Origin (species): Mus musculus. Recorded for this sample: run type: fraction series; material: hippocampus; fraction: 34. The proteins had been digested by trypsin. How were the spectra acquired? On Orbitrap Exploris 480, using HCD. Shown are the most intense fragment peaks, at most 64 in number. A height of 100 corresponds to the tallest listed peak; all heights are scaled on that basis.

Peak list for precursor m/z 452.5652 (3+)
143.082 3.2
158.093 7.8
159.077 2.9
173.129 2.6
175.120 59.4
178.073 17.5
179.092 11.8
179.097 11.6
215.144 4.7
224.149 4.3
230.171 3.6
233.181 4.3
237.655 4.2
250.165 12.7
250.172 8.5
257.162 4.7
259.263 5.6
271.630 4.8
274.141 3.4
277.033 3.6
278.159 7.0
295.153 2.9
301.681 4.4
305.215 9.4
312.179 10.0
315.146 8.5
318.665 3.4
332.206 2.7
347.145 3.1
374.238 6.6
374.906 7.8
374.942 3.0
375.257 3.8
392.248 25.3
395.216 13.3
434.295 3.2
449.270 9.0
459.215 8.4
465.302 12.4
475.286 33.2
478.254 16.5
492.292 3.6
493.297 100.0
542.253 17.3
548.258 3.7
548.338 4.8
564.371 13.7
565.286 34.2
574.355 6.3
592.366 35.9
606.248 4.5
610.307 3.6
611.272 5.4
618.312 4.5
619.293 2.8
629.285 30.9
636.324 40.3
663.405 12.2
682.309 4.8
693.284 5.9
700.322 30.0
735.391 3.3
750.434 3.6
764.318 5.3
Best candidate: [+304.2071]-STVASM[+15.9949]M[+15.9949]HR
Estimated confidence: near certain, 99%
Could also be: none
Molecular formula: C48[13C]7H95N15[15N]2O18S2 | Calculated monoisotopic mass: 1354.6658 Da | Mass error: +5.9 ppm | Backbone bonds with an ion: 8 of 8 | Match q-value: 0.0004 | Precursor neutral mass: 1354.674 Da | Order taken from the database: none
Peak assignments:
  493.297 b2
  175.120 y1
  592.366 b3
  475.286 b2-H2O
  629.285 y5-CH4SO
  700.322 y6-CH4SO
  392.248 b1
  542.253 y4-CH4SO
  564.371 a3
  395.216 y3-CH4SO
  465.302 a2
  663.405 b4
  312.179 y2
  305.215 cleaved tag
  315.146 y5-CH4SO²⁺
  459.215 y3
  158.093 y1-NH3
  574.355 b3-H2O
  693.284 y5
  764.318 y6
  606.248 y4
  750.434 b5
  347.145 y5²⁺
  159.077 int AS
  295.153 y2-NH3